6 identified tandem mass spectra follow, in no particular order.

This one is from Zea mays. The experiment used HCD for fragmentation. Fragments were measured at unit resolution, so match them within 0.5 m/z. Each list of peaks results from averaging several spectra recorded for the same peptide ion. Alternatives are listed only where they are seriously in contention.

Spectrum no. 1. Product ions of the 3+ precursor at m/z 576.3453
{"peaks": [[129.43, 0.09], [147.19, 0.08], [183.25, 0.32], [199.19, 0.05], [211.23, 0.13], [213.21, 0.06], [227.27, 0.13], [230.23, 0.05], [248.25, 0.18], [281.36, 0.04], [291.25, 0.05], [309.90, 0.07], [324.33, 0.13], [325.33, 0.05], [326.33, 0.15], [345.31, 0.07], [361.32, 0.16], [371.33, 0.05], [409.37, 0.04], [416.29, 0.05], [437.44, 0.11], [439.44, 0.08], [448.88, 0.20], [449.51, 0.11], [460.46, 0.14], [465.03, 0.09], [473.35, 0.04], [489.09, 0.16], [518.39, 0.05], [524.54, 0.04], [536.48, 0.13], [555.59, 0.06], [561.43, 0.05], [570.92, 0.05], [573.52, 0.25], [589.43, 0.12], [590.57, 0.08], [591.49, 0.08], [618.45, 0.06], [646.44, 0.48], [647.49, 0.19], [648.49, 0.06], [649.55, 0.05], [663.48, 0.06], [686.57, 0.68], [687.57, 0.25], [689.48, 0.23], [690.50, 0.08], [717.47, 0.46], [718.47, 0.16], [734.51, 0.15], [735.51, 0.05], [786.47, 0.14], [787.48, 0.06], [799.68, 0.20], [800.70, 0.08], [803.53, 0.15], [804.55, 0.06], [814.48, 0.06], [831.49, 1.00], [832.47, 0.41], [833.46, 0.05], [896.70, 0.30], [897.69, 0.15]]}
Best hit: VRDFAGANPIILVITK
Confidence: 99%
Intensity explained: 65%
Cleavages seen: 13 of 15
Residues the ladder does not order: V1-D3
Peak labels:
ion	m/z
b8	831.49
y6	686.57
b6	646.44
b7	717.47
b8 13C	832.47
y8	896.70
y6 13C	687.57
y5	573.52
a7	689.48
y8^2	448.88
y7	799.68
b6 13C	647.49
y2	248.25
y3	361.32
b7 13C	718.47
y8 13C	897.69
y4	460.46
b5	589.43
b9^2	465.03
y1	147.19
y7 13C	800.70
a6	618.45
b4	518.39
b8^2	416.29
b3	371.33
y2-H2O	230.23

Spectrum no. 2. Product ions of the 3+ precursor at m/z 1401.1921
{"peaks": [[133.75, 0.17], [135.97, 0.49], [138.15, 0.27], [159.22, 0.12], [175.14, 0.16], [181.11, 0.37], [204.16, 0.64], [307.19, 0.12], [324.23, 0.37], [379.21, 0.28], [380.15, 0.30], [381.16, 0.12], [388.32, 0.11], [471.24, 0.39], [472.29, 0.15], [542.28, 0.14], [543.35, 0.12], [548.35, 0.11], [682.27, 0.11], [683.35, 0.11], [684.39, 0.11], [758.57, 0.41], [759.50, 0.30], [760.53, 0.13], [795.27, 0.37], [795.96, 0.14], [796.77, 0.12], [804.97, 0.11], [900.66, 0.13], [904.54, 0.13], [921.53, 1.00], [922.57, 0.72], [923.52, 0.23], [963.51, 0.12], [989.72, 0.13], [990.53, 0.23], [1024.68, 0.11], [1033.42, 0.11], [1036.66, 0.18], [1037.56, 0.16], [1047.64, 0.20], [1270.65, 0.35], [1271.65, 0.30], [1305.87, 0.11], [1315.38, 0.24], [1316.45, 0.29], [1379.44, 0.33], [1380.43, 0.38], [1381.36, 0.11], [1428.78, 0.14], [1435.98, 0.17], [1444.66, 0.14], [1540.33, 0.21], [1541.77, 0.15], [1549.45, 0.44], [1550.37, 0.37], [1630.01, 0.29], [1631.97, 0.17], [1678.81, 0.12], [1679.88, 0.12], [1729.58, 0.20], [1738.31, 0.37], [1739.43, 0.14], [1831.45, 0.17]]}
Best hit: YC(+57.02)FAWGC(+57.02)C(+57.02)PLEGATC(+57.02)C(+57.02)DDHYSC(+57.02)C(+57.02)PHDYPIC(+57.02)N(+0.98)VR
Confidence: 99%
Intensity explained: 43%
Cleavages seen: 13 of 32
Residues the ladder does not order: Y1-C2, W5-C8, P9-E11, G12-D17, D18-H19, S21-C23, P24-H25, P28-V32
Peak labels:
ion	m/z
y14^2	921.53
y7	922.57
Y immonium	135.97
y25^2	1549.45
b3	471.24
b2	324.23
y22^2	1379.44
y10	1271.65
y6	759.50
y7 13C	923.52
y25-H2O^2	1540.33
y16^2	1047.64
y1	175.14
y8	1037.56
b3 13C	472.29
b11	1444.66
b4	542.28
y7-H2O	904.54
y6 13C	760.53
W immonium	159.22
y13	1678.81
y13 13C	1679.88
y25^3	1033.42

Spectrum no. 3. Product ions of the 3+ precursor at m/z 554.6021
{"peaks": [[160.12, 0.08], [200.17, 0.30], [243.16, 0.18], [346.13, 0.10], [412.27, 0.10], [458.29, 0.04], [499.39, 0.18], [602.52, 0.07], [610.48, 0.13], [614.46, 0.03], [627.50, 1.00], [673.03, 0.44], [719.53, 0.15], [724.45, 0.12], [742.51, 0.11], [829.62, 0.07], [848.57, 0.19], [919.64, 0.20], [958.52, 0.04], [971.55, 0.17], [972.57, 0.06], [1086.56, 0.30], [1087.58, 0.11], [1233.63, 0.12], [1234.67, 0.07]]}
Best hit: WIEFDDDNPNIRK
Confidence: 90%
Intensity explained: 60%
Cleavages seen: 4 of 12
Residues the ladder does not order: W1-E3, D6-N8, P9-K13
Peak labels:
ion	m/z
y5	627.50
y11-H2O^2	673.03
y9	1086.56
y8	971.55
y5-NH3	610.48
y10	1233.63
y6-NH3	724.45
y9 13C	1087.58
y10^3 or b3-NH3	412.27
y10 13C	1234.67
y8 13C	972.57

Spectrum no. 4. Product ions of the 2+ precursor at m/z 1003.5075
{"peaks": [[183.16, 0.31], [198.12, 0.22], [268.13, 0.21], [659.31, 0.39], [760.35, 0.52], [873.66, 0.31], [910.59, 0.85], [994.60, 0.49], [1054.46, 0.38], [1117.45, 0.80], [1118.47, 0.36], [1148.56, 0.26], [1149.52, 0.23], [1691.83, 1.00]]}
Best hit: VSKPSNLYEEVIEVDER
Confidence: 90%
Intensity explained: 63%
Cleavages seen: 4 of 16
Residues the ladder does not order: V1-S2, P4-Y8, E9-V11, I12-R17
Peak labels:
ion	m/z
y14	1691.83
y15^2	910.59
y9	1117.45
y6	760.35
prec-H2O^2	994.60
y9 13C	1118.47

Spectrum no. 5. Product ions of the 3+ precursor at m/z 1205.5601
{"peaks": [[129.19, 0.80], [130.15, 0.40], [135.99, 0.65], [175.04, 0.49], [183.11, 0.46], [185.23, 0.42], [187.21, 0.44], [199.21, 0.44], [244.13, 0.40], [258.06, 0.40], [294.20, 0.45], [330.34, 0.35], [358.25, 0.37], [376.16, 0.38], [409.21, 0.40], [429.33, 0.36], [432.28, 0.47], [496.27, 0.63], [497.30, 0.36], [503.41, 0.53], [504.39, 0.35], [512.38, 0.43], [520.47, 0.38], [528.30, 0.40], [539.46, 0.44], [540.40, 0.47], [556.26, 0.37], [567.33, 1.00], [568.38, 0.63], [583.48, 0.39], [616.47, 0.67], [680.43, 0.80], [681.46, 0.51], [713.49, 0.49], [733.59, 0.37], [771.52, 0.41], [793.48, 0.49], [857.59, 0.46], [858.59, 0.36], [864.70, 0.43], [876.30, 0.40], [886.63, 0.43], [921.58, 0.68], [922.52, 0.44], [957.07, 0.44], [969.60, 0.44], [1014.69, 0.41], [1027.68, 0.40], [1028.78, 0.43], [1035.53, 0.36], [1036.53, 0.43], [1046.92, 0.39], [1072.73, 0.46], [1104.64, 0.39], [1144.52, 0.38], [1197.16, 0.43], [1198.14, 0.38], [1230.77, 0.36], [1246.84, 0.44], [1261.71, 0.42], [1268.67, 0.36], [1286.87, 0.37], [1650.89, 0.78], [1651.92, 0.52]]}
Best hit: YVLC(+57.02)TGGPSTEIEQQMDEVQSNGGLGAIIASDM(+15.99)K
Confidence: 90%
Intensity explained: 23%
Cleavages seen: 9 of 33
Residues the ladder does not order: Y1-T10, E11-E13, Q14-L25, G26-A27, M33-K34
Peak labels:
ion	m/z
y5	567.33
y1-H2O	129.19
y6	680.43
y9	921.58
y4	496.27
y7	793.48
y2	294.20
y9 13C	922.52
b10	1036.53
y3	409.21
y21^2	1104.64
b3-H2O	358.25

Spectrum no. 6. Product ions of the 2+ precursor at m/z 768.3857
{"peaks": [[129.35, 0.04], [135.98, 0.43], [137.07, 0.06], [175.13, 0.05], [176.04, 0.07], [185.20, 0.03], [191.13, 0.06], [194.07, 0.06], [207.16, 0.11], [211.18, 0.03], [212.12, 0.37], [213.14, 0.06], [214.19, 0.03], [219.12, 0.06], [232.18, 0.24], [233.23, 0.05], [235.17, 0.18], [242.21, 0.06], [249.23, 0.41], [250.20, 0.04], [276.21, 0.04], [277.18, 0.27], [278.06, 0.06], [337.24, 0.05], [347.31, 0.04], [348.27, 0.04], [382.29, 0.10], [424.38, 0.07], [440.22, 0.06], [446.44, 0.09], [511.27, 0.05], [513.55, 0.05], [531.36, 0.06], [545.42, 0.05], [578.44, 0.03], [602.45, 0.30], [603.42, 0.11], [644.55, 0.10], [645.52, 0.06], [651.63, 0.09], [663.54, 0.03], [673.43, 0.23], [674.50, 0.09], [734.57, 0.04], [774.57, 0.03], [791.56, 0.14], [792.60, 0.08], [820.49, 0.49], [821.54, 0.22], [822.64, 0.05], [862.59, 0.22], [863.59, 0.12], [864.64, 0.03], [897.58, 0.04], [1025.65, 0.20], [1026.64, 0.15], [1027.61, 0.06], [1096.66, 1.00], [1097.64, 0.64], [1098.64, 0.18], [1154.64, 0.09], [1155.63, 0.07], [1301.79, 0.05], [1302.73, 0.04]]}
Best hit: YAFEYAFLNNRK
Confidence: 99%
Intensity explained: 22%
Cleavages seen: 7 of 11
Residues the ladder does not order: Y1-A2, N9-K12
Peak labels:
ion	m/z
y7	862.59
y8	1025.65
b2	235.17
y8 13C	1026.64
y6	791.56
y7 13C	863.59
a2	207.16
b3	382.29
y5	644.55
y9	1154.64
y10^2	651.63
y6 13C	792.60
y9 13C	1155.63
y4	531.36
y10	1301.79
b4	511.27
y10 13C	1302.73
y6-NH3	774.57